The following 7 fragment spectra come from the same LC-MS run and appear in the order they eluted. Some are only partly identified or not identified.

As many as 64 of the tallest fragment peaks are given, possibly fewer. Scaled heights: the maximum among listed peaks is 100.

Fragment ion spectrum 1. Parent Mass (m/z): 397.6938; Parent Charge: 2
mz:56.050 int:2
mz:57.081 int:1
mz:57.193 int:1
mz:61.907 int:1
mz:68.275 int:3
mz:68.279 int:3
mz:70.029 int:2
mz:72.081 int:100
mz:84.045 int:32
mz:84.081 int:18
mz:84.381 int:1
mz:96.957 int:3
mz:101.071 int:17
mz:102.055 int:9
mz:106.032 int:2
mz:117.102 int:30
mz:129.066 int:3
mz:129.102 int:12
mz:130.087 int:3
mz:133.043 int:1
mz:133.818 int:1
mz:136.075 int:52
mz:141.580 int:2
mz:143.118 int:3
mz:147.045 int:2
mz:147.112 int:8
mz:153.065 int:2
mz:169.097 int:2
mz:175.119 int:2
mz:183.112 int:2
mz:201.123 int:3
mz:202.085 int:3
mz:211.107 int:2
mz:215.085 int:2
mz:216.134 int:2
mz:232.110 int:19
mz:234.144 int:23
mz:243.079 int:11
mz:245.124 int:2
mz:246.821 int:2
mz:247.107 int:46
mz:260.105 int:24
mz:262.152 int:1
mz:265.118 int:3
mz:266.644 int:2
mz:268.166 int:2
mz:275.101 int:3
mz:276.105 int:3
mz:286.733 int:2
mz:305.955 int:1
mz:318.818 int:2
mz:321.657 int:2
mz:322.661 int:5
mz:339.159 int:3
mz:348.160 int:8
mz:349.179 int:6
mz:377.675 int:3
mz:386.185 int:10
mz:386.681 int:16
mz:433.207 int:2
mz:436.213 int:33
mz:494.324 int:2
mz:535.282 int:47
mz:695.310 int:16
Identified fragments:
m/z 175.119: y1
m/z 262.152: y2
m/z 349.179: y3
m/z 436.213: y4
m/z 535.282: y5
m/z 695.310: y6
m/z 348.160: y6++
m/z 260.105: b2
m/z 245.124: y2-NH3
m/z 339.159: y6-H2O++
m/z 232.110: a2
m/z 72.081: Imm-V
m/z 133.043: Imm-C(cam)
Peptide call: VC[Carbamidomethyl]VSSSR
Match confidence: 99%
Other possibilities: none in contention
Chemical formula: C30H55N11O12S | Precursor mass error: -2.8 ppm | Termini: one end was not made by the enzyme

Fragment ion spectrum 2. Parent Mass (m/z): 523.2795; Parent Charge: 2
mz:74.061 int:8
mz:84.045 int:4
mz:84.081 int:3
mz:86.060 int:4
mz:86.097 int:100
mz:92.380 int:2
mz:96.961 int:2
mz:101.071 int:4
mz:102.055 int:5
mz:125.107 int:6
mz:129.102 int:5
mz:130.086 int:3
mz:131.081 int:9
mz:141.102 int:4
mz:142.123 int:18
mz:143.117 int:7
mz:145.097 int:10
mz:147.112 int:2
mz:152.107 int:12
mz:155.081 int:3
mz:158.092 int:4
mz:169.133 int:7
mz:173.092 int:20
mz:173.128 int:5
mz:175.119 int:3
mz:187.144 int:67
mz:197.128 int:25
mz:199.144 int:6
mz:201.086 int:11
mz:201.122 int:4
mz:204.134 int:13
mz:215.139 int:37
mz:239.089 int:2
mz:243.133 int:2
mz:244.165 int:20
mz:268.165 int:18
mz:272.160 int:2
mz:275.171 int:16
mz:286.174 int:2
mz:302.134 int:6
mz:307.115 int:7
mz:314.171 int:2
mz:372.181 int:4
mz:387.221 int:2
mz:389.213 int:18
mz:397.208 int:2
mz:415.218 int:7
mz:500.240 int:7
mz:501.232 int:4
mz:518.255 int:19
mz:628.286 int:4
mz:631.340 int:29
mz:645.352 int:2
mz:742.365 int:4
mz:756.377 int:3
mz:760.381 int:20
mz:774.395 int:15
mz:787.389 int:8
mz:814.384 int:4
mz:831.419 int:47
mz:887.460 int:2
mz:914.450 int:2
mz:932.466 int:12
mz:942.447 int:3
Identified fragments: no assignments
Peptide call: unidentified

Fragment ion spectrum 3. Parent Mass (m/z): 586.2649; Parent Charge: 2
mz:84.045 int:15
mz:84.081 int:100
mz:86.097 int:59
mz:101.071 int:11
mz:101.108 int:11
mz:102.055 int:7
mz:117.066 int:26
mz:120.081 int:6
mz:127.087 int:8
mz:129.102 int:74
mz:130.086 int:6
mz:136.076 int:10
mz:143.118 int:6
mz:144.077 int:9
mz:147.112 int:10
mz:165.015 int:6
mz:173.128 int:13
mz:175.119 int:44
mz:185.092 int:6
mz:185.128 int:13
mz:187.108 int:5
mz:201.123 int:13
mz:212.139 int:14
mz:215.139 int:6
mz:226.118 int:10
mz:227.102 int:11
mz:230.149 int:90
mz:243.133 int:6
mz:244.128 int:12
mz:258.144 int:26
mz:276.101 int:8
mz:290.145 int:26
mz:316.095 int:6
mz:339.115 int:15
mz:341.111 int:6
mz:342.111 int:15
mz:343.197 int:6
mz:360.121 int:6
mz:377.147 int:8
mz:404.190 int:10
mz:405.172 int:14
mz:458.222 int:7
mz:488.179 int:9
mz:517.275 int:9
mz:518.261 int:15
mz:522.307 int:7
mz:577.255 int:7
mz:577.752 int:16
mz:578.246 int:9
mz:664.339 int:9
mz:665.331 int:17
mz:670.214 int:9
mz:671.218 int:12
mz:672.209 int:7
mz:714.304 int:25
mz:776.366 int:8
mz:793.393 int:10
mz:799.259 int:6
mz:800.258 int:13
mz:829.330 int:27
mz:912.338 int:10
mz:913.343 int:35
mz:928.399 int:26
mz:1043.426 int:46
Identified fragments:
m/z 147.112: y1
m/z 714.304: y6
m/z 829.330: y7
m/z 928.399: y8
m/z 1043.426: y9
m/z 244.128: b2
m/z 343.197: b3
m/z 458.222: b4
m/z 129.102: y1-H2O
m/z 130.086: y1-NH3
m/z 226.118: b2-H2O
m/z 227.102: b2-NH3
m/z 101.108: a1
m/z 577.255: parent-H2O++
m/z 577.752: parent-NH3++
m/z 84.081: Imm-K-NH3
m/z 136.076: Imm-Y
Peptide call: KDVDAAYM[Oxidation]N[Deamidated]K
Match confidence: 95%
Other possibilities: none in contention
Chemical formula: C49H78N12O19S | Precursor mass error: -6.3 ppm

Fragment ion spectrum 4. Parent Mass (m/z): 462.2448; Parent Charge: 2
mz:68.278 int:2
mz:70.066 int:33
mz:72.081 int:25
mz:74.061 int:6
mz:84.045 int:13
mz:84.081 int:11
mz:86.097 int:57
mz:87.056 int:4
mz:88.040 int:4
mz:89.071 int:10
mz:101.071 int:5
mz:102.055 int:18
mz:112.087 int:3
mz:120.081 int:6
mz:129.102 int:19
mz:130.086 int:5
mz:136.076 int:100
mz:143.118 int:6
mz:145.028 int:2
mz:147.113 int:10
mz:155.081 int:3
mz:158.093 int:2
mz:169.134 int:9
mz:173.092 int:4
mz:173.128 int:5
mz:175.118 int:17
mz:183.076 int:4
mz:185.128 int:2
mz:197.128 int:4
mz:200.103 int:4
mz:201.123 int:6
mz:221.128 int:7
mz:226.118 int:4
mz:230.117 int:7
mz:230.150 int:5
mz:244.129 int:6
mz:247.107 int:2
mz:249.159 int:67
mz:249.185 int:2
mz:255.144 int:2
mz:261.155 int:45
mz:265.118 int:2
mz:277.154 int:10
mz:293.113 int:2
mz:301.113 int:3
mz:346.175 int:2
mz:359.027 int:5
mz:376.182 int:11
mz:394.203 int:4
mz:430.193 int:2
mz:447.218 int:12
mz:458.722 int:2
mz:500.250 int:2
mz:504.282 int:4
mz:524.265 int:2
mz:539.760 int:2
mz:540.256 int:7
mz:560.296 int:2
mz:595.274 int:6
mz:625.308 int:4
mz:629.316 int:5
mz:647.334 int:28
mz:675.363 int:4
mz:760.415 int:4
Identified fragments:
m/z 147.113: y1
m/z 261.155: y2
m/z 376.182: y3
m/z 447.218: y4
m/z 560.296: y5
m/z 647.334: y6
m/z 760.415: y7
m/z 277.154: b2
m/z 129.102: y1-H2O
m/z 130.086: y1-NH3
m/z 244.129: y2-NH3
m/z 430.193: y4-NH3
m/z 346.175: b3-H2O
m/z 249.159: a2
m/z 173.128: internal LS-CO
m/z 185.128: internal LA
m/z 201.123: internal LS
m/z 301.113: internal AN[Deamidated]N
m/z 84.081: Imm-K-NH3
m/z 86.097: Imm-L/I
m/z 87.056: Imm-N
m/z 136.076: Imm-Y
Peptide call: YLSLAN[Deamidated]NK
Match confidence: 95%
Other possibilities: none in contention
Chemical formula: C41H66N10O14 | Precursor mass error: -1.0 ppm | Organism: Homo sapiens

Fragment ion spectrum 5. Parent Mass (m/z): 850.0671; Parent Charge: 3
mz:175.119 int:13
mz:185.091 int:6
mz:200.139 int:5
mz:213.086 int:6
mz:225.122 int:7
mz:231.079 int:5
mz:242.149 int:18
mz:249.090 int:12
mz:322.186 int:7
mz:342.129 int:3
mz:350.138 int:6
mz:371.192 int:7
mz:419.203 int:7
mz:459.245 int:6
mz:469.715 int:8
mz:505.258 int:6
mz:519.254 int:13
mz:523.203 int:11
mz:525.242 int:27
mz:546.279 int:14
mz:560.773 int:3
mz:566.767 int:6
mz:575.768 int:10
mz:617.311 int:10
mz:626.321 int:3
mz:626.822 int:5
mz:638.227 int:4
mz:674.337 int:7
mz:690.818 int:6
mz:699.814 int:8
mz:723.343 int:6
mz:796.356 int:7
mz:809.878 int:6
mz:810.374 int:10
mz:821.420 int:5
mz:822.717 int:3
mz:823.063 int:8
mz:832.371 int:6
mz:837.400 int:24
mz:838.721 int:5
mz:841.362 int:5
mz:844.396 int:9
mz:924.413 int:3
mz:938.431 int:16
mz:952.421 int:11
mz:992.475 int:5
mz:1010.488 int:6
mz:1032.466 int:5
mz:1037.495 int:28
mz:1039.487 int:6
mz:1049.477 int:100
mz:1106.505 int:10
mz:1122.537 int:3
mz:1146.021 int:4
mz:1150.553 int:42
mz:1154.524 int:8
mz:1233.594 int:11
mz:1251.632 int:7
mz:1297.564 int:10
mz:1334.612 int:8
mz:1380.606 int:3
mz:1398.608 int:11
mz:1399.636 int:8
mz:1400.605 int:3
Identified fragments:
m/z 175.119: y1
m/z 322.186: y2
m/z 459.245: y3
m/z 546.279: y4
m/z 674.337: y5
m/z 837.400: y6
m/z 419.203: y6++
m/z 952.421: y7
m/z 1049.477: y8
m/z 525.242: y8++
m/z 575.768: y9++
m/z 1297.564: y10
m/z 1398.608: y11
m/z 699.814: y11++
m/z 242.149: b2
m/z 371.192: b3
m/z 723.343: b6
m/z 810.374: b7
m/z 938.431: b8
m/z 469.715: b8++
m/z 1037.495: b9
m/z 519.254: b9++
m/z 1251.632: b11
m/z 626.321: b11++
m/z 566.767: y9-H2O++
m/z 1334.612: y11-CH4SO
m/z 1380.606: y11-H2O
m/z 225.122: b2-NH3
m/z 617.311: b11-H2O++
m/z 844.396: parent-NH3+++
m/z 185.091: internal PD-CO
m/z 213.086: internal PD
m/z 231.079: internal TM[Oxidation]-H2O
m/z 249.090: internal TM[Oxidation]
m/z 350.138: internal TM[Oxidation]T
Peptide call: IQEASH[Carbamidomethyl]SQVLTM[Oxidation]TPDYQSHFR
Match confidence: 75%
Other possibilities: something else - 25%

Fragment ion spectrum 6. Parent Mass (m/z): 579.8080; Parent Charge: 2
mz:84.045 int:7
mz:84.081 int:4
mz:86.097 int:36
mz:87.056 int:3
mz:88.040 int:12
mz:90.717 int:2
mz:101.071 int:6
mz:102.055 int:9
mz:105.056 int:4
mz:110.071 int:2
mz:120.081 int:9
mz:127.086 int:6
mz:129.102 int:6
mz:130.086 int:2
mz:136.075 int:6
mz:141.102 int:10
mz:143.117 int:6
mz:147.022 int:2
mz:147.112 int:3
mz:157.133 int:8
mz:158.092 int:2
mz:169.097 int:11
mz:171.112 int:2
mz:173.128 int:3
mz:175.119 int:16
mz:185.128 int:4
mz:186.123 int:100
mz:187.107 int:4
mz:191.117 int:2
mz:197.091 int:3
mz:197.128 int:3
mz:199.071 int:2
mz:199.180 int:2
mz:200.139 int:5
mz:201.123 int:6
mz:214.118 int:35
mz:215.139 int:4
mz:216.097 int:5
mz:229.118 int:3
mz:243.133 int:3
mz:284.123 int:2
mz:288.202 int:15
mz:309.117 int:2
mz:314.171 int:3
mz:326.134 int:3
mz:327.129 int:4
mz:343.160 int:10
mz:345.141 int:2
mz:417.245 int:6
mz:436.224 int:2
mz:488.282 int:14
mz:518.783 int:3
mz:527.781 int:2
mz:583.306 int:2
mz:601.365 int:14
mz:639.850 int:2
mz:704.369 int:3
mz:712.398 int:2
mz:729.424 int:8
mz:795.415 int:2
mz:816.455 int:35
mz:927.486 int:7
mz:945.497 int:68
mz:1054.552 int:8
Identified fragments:
m/z 175.119: y1
m/z 288.202: y2
m/z 417.245: y3
m/z 488.282: y4
m/z 601.365: y5
m/z 729.424: y6
m/z 816.455: y7
m/z 945.497: y8
m/z 214.118: b2
m/z 343.160: b3
m/z 158.092: y1-NH3
m/z 712.398: y6-NH3
m/z 927.486: y8-H2O
m/z 197.091: b2-NH3
m/z 326.134: b3-NH3
m/z 87.056: a1
m/z 186.123: a2
m/z 157.133: internal LA-CO
m/z 185.128: internal LA
m/z 201.123: internal VE-CO
m/z 215.139: internal EI-CO
m/z 216.097: internal SQ
m/z 229.118: internal VE
m/z 243.133: internal EI
m/z 314.171: internal LAE
m/z 327.129: internal ESQ-H2O
m/z 345.141: internal ESQ
m/z 84.045: Imm-E-H2O
m/z 86.097: Imm-L/I
m/z 101.071: Imm-Q
m/z 102.055: Imm-E
Peptide call: NVESQLAEIR
Match confidence: 99%
Other possibilities: none in contention
Chemical formula: C48H83N15O18 | Precursor mass error: -2.2 ppm | Termini: one end was not made by the enzyme

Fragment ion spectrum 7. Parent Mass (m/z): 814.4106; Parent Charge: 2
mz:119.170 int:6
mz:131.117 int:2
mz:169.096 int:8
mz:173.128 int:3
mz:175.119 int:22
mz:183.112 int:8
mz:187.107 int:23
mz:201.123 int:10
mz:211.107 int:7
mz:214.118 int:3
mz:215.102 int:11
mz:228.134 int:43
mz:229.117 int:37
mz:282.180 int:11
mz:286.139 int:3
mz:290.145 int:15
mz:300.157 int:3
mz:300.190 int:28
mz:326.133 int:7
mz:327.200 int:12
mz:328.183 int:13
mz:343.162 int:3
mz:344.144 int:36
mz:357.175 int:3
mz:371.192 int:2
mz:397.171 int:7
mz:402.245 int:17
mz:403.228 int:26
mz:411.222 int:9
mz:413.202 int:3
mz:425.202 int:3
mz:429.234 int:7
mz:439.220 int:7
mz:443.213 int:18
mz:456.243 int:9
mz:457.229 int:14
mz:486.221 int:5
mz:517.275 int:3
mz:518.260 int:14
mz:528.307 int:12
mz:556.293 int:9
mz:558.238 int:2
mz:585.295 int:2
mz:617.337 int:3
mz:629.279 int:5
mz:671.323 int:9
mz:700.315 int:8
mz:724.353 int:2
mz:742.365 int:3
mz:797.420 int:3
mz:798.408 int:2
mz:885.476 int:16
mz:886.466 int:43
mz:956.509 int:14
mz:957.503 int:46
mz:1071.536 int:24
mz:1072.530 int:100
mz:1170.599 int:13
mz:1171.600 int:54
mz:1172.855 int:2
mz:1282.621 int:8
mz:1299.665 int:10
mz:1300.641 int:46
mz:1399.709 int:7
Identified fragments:
m/z 175.119: y1
m/z 290.145: y2
m/z 403.228: y3
m/z 518.260: y4
m/z 617.337: y5
m/z 886.466: y8
m/z 957.503: y9
m/z 1072.530: y10
m/z 1171.600: y11
m/z 1300.641: y12
m/z 1399.709: y13
m/z 229.117: b2
m/z 328.183: b3
m/z 457.229: b4
m/z 556.293: b5
m/z 671.323: b6
m/z 742.365: b7
m/z 797.420: y7-H2O
m/z 798.408: y7-NH3
m/z 1282.621: y12-H2O
m/z 211.107: b2-H2O
m/z 439.220: b4-H2O
m/z 724.353: b7-H2O
m/z 201.123: a2
m/z 300.190: a3
m/z 429.234: a4
m/z 528.307: a5
m/z 169.096: internal AP
m/z 187.107: internal N[Deamidated]V-CO
m/z 215.102: internal N[Deamidated]V
m/z 286.139: internal VDA
m/z 326.133: internal N[Deamidated]VE-H2O
m/z 344.144: internal N[Deamidated]VE
m/z 357.175: internal VDAA
m/z 413.202: internal PTVD
m/z 443.213: internal N[Deamidated]VEV
Peptide call: LN[Deamidated]VEVDAAPTVDLN[Deamidated]R
Match confidence: 98%
Other possibilities: none in contention
Chemical formula: C69H114N18O27 | Precursor mass error: -2.1 ppm | Organism: Homo sapiens

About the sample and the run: The sample was taken from Homo sapiens. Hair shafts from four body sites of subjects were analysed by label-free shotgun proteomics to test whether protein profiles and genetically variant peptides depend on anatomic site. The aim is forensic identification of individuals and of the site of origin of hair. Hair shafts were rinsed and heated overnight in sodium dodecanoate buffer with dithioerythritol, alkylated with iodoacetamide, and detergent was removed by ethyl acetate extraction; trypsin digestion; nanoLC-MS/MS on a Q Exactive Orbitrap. The digestion used trypsin. Fragmentation by HCD; spectra measured on Q Exactive.